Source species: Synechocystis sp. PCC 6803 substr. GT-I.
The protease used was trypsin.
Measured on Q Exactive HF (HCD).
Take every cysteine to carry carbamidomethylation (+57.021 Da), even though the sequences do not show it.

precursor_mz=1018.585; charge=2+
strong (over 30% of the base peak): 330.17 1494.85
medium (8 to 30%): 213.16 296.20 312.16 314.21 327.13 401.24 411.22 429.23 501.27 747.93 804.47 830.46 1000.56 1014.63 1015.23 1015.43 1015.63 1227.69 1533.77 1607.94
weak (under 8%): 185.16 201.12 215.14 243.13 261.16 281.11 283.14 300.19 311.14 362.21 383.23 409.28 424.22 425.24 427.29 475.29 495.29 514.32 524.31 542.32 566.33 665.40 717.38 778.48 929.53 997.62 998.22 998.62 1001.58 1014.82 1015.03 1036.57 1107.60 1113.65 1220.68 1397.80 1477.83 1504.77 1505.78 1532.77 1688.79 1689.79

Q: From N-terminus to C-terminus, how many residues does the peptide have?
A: It contains 19 residues.

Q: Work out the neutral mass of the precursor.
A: Result 2035.155 Da; calc: (m/z − 1.00728) × 2.

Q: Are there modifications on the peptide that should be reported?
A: Negative.

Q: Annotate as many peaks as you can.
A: 717.38 is y6 | 830.46 is y7 +L | 929.53 is y8 +V | 1000.56 is y9 +A | 1113.65 is y10 +L | 1227.69 is y11 +N | 1397.80 is y13 +GL | 1494.85 is y14 +P | 747.93 is y14^2 | 1607.94 is y15 +L | 804.47 is y15^2 | 330.17 is b3 +ESL | 429.23 is b4 +V | 542.32 is b5 +L | 1477.83 is y14-NH3 | 312.16 is b3-H2O | 411.22 is b4-H2O | 524.31 is b5-H2O | 401.24 is a4 | 514.32 is a5 | 185.16 is int LV-CO | 201.12 is int SL | 213.16 is int LV | 215.14 is int LE-CO | 243.13 is int LE | 300.19 is int SLV | 495.29 is int PGLNL | 566.33 is int PGLNLA

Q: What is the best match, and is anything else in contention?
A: ESLVLPGLNLAVLEEALQK - 0.99